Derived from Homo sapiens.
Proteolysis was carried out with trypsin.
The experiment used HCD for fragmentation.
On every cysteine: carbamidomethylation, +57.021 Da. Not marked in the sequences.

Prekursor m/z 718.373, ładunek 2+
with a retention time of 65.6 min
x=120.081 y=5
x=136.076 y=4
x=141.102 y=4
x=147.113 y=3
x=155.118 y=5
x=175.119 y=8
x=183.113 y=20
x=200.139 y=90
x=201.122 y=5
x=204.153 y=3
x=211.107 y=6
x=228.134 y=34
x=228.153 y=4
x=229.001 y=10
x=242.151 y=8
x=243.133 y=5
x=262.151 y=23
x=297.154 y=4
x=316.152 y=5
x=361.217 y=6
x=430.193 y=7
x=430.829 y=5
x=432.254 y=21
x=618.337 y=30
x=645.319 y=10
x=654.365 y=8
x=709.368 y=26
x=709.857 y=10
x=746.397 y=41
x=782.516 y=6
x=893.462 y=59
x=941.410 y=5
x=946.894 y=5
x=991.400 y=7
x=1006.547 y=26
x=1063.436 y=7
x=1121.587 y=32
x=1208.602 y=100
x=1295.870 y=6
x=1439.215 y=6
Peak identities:
  120.08 F immonium
  175.12 y1
  183.11 int. LS-H2O
  200.14 a2
  201.12 int. LS
  211.11 b2-NH3
  228.13 b2
  262.15 y2
  297.15 b3-H2O
  316.15 int. LSD
  361.22 y3
  430.19 b4
  432.25 y4
  618.34 y5
  709.37 precursor-H2O²⁺
  709.86 precursor-NH3²⁺
  746.40 y6
  893.46 y7
  1006.55 y8
  1121.59 y9
  1208.60 y10
Peptide candidates:
- NLSDLFQWAVSR - very high, 99%
Modified residues: none
Formula: C65H98N18O19
Calculated mass: 1434.7256 Da
Share of listed intensity explained: 83%
Precursor neutral mass: 1434.731 Da
Order taken from the database: N1-L2